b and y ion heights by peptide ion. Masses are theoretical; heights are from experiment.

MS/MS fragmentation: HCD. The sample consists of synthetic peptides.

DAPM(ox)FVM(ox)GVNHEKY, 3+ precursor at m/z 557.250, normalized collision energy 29
182.081 52 y1
187.071 48 b2
284.124 5 b3
288.642 6 y4++
310.176 24 y2
345.664 10 y5++
395.198 8 y6++
423.709 8 y7++
431.159 5 b4
439.219 14 y3
497.227 19 y8++
546.761 19 y9++
576.278 17 y4
578.228 2 b5
620.295 73 y10++
690.321 33 y5
693.813 37 y11++
742.339 100 y12++
789.389 3 y6
846.410 21 y7
993.446 16 y8
1092.514 6 y9
1239.583 10 y10

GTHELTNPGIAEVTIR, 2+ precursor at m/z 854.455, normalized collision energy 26
175.119 5 y1
296.135 16 b3
389.251 4 y3
425.178 33 b4
488.319 4 y4
538.262 31 b5
617.362 4 y5
639.310 25 b6
688.399 14 y6
753.353 34 b7
775.420 47 y14++
858.504 4 y8
955.557 100 y9
1020.511 6 b10
1069.600 45 y10
1170.648 49 y11
1283.732 26 y12
1412.774 19 y13

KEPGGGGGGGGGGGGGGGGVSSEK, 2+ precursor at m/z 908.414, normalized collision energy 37
147.113 26 y1
258.145 25 b2
276.155 11 y2
363.187 26 y3
450.219 55 y4
548.742 11 b16++
770.840 23 b22++
777.374 16 y9
779.846 100 y22++
834.395 14 y10
948.438 18 y12
1005.460 20 y13
1062.481 10 y14
1119.503 19 y15
1176.524 15 y16
1404.610 14 y20
1461.631 14 y21

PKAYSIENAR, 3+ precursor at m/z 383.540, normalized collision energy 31
175.119 26 y1
226.155 9 b2
246.156 10 y2
360.199 54 y3
460.255 6 b4
489.242 100 y4
526.280 4 y9++
547.287 13 b5
602.326 9 y5
660.372 4 b6

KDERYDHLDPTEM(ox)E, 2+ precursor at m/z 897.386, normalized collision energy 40
148.060 93 y1
295.096 67 y2
472.715 45 b7++
529.257 55 b8++
586.770 83 b9++
622.239 34 y5
807.363 98 b6
944.422 28 b7
1057.506 17 b8
1172.533 100 b9

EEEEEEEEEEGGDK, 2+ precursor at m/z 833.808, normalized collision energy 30
259.092 100 b2
262.140 5 y2
319.161 11 y3
376.183 54 y4
388.135 39 b3
505.225 36 y5
517.178 15 b4
634.268 34 y6
646.220 9 b5
763.310 38 y7
892.353 58 y8
1021.396 78 y9
1150.438 52 y10
1279.481 33 y11
1408.523 29 y12

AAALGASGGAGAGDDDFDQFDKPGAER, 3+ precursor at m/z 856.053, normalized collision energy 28
143.081 27 b2
175.119 17 y1
214.119 100 b3
304.162 4 y2
327.203 15 b4
329.188 7 y6++
384.224 17 b5
432.220 4 y4
455.261 36 b6
524.265 11 y9++
529.273 68 y5
542.293 9 b7
599.315 4 b8
655.312 11 y11++
656.336 9 b9
657.368 31 y6
712.826 4 y12++
727.373 5 b10
770.339 12 y13++
772.395 12 y7
827.853 4 y14++
891.882 15 y16++
919.463 9 y8
920.393 58 y17++
955.911 22 y18++
984.422 34 y19++
1012.933 69 y20++
1047.522 19 y9
1056.449 79 y21++
1091.967 35 y22++
1120.478 100 y23++
1162.549 7 y10
1177.020 12 y24++
1212.539 5 y25++
1309.617 9 y11
1711.719 4 y15

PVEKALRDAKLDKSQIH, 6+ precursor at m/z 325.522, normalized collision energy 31
156.077 100 y1
197.128 17 b2
269.161 14 y2
303.843 3 b8+++
306.677 5 y5++
323.522 1 y8+++
347.201 4 y9+++
364.190 7 y6++
370.221 3 b10+++
397.219 3 y3
420.732 7 y7++
455.261 2 b8++
475.272 2 y12+++
484.251 17 y4
484.780 1 y8++
498.951 3 y13+++
612.346 4 y5
727.373 4 y6
840.457 1 y7
840.476 1 b15++